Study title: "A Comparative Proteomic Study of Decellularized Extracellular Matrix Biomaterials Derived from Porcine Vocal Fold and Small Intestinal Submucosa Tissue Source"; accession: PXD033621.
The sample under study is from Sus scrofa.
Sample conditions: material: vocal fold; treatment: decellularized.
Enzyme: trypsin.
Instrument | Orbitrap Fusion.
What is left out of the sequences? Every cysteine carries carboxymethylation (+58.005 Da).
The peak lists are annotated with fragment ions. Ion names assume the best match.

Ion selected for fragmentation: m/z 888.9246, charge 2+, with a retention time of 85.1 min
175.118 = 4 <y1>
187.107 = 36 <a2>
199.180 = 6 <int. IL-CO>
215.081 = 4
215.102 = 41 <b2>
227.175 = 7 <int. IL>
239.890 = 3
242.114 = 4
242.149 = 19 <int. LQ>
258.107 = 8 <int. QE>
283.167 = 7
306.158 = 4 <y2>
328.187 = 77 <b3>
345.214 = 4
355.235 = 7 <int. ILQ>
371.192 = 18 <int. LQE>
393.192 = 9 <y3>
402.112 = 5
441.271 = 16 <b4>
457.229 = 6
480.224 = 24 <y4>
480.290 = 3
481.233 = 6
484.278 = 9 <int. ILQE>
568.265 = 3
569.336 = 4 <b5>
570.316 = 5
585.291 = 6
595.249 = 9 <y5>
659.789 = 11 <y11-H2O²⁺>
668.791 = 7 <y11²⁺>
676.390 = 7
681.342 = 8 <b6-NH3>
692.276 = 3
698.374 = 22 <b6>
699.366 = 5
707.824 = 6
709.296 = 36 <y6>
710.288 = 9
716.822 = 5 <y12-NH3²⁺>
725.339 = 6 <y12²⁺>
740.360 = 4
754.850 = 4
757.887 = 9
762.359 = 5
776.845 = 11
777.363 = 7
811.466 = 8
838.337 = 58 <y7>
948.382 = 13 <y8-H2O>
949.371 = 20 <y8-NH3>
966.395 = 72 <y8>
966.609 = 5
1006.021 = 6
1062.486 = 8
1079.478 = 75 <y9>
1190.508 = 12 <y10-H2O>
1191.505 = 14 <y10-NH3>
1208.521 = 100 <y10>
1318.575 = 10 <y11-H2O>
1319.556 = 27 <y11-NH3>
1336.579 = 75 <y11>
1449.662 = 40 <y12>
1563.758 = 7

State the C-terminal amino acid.
R, that is, arginine.

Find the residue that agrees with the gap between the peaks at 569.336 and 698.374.
The match is glutamate (E): gap 129.038, residue mass 129.043.

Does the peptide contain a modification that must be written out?
The answer is no.

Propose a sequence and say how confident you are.
DVILQELQENDSSMR
Estimated probability: 99%

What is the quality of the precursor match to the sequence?
Since the calculated m/z is 888.9253, the error works out to -0.7 ppm.

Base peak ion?
The ion y10 gives the peak at m/z 1208.521; it corresponds to the last 10 residues (ELQENDSSMR), charge 1+.